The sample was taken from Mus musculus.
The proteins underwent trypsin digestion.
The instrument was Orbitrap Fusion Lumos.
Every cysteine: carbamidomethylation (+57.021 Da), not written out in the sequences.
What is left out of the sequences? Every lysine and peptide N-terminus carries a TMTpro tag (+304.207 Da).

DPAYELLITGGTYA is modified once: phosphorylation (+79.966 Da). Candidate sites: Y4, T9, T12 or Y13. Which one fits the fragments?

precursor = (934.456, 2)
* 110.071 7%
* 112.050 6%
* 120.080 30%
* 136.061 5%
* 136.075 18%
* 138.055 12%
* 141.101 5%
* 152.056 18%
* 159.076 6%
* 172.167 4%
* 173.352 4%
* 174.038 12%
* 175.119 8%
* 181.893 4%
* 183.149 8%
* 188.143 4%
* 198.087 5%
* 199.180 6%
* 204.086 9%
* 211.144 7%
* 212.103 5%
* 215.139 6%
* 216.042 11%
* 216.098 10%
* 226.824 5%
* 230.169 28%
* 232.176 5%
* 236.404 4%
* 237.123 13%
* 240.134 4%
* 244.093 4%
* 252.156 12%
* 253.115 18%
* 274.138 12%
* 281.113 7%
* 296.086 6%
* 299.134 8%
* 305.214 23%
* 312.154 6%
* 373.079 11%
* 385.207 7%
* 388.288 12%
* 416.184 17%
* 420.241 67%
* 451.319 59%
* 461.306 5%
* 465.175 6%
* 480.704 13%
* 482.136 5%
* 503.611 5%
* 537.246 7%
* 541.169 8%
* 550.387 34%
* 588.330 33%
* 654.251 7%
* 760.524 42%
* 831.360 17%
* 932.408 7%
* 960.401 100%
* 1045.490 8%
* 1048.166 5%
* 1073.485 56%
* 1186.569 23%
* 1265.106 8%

Modified at Y4: DPAY[+79.9663]ELLITGGTYA. Supporting ion data: b5 at 960.401, b6 at 1073.485 and b7 at 1186.569. Fit: Y4, not T9. Agreement with b5 at 960.401, b6 at 1073.485 and b7 at 1186.569 is found for Y4 but not for T12. The signal assigned to b5 at 960.401, b6 at 1073.485 and b7 at 1186.569 is compatible with Y4 and not with Y13.

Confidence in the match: secure
Assigned peaks:
* 253.115 = y2 +YA
* 420.241 = b1 +D
* 588.330 = b3 +PA
* 831.360 = b4 +Y[+79.9663]
* 960.401 = b5 +E
* 1073.485 = b6 +L
* 1186.569 = b7 +L
* 932.408 = a5
* 1045.490 = a6
* 198.087 = internal TGG-H2O
* 216.098 = internal TGG
* 541.169 = internal PAY[+79.9663]E
* 654.251 = internal PAY[+79.9663]EL
* 136.075 = Y immonium
* 216.042 = Y(ph) immonium
* 305.214 = whole tag